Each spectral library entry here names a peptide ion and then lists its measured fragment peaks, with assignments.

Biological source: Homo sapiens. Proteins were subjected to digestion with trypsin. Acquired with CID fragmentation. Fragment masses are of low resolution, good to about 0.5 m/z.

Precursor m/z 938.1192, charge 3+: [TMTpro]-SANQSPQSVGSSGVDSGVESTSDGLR
345.24 | 1127 y3;
543.80 | 1212;
547.29 | 2371 y5;
548.30 | 1013 y5+i;
593.33 | 3984;
593.85 | 1844;
648.36 | 2358 y6;
705.44 | 2228 b4;
728.29 | 972;
731.36 | 7109;
731.95 | 1109;
735.37 | 5894 y7;
736.36 | 1570 y7+i;
737.31 | 906;
737.85 | 1088;
746.38 | 1376 b13²⁺;
774.44 | 1009 b5-H2O;
792.45 | 8071 b5;
793.52 | 1864 b5+i;
795.81 | 1893 b14²⁺;
796.31 | 1399;
805.39 | 1875 y17²⁺;
841.41 | 1080;
864.45 | 6401 y8;
865.46 | 1874 y8+i;
875.37 | 1725;
896.86 | 1487 b16²⁺;
897.35 | 1009;
905.34 | 3074;
905.83 | 1449;
906.35 | 1075;
916.45 | 3010 b17-H2O²⁺;
917.00 | 3213;
920.38 | 5303;
921.44 | 1581;
926.03 | 2629;
926.43 | 1992;
928.92 | 937;
929.49 | 1622;
963.49 | 1580 y9;
974.95 | 1638 b18²⁺;
975.47 | 1196;
1010.99 | 1077 y21²⁺;
1011.50 | 1248;
1017.49 | 3030 b7;
1020.50 | 2477 y10;
1039.40 | 1362 b19²⁺;
1104.57 | 950 b8;
1107.55 | 2092 y11;
1150.57 | 1075;
1185.57 | 965 b9-H2O;
1203.61 | 10000 b9;
1204.65 | 4241 b9+i;
1222.57 | 4231 y12;
1223.57 | 1991 y12+i;
1260.64 | 1147 b10;
1319.61 | 2678 b25²⁺;
1320.12 | 2413;
1378.66 | 1987 y14;
1379.64 | 1065 y14+i;
1435.68 | 930;
1591.67 | 1271;
1609.72 | 2186 y17;
1610.64 | 1083 y17+i
Posterior probability: 0.99